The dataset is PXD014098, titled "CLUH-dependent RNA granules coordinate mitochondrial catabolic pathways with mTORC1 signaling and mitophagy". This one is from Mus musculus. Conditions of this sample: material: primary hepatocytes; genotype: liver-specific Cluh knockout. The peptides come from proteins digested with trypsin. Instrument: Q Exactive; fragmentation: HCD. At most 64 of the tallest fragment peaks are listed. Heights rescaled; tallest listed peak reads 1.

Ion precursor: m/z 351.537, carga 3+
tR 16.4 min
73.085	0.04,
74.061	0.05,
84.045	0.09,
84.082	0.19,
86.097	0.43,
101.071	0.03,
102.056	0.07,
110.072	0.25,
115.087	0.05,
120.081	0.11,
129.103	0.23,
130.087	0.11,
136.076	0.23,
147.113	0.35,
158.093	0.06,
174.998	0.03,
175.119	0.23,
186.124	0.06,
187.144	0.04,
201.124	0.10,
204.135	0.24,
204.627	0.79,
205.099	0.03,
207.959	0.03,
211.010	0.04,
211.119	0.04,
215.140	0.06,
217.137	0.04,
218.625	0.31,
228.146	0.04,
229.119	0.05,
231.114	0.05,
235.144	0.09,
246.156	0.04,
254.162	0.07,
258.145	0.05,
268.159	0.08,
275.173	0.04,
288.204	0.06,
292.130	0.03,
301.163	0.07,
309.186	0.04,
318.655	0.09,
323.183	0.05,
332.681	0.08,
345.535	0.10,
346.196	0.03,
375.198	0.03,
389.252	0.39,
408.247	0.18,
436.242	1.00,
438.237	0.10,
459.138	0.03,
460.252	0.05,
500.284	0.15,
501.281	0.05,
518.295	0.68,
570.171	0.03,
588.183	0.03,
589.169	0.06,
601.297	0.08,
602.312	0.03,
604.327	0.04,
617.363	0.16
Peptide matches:
1) ARAHVETLR [secure]
PTMs: none
Formula: C44H77N17O13
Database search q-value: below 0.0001
Observed mass: 1051.589 Da
Residues whose order the peaks leave open: A1-R2, A3-H4
Explained peaks:
73.085	0.04 ?,
74.061	0.05 imm. T,
84.045	0.09 imm. E-H2O,
84.082	0.19 ?,
86.097	0.43 imm. L/I,
101.071	0.03 ?,
102.056	0.07 imm. E,
110.072	0.25 imm. H,
115.087	0.05 ?,
120.081	0.11 ?,
129.103	0.23 ?,
130.087	0.11 ?,
136.076	0.23 ?,
147.113	0.35 ?,
158.093	0.06 y1-NH3,
174.998	0.03 ?,
175.119	0.23 y1,
186.124	0.06 y3-H2O++,
187.144	0.04 int TL-CO,
201.124	0.10 int VE-CO,
204.135	0.24 ?,
204.627	0.79 ?,
205.099	0.03 ?,
207.959	0.03 ?,
211.010	0.04 ?,
211.119	0.04 b2-NH3,
215.140	0.06 int TL,
217.137	0.04 ?,
218.625	0.31 b4++,
228.146	0.04 b2,
229.119	0.05 int VE,
231.114	0.05 ?,
235.144	0.09 ?,
246.156	0.04 ?,
254.162	0.07 ?,
258.145	0.05 ?,
268.159	0.08 b5++,
275.173	0.04 ?,
288.204	0.06 y2,
292.130	0.03 ?,
301.163	0.07 ?,
309.186	0.04 y5++,
318.655	0.09 ?,
323.183	0.05 ?,
332.681	0.08 b6++,
345.535	0.10 precursor-H2O+++,
346.196	0.03 ?,
375.198	0.03 ?,
389.252	0.39 y3,
408.247	0.18 a4,
436.242	1.00 b4,
438.237	0.10 ?,
459.138	0.03 ?,
460.252	0.05 ?,
500.284	0.15 y4-H2O,
501.281	0.05 ?,
518.295	0.68 y4,
570.171	0.03 ?,
588.183	0.03 ?,
589.169	0.06 ?,
601.297	0.08 ?,
602.312	0.03 ?,
604.327	0.04 ?,
617.363	0.16 y5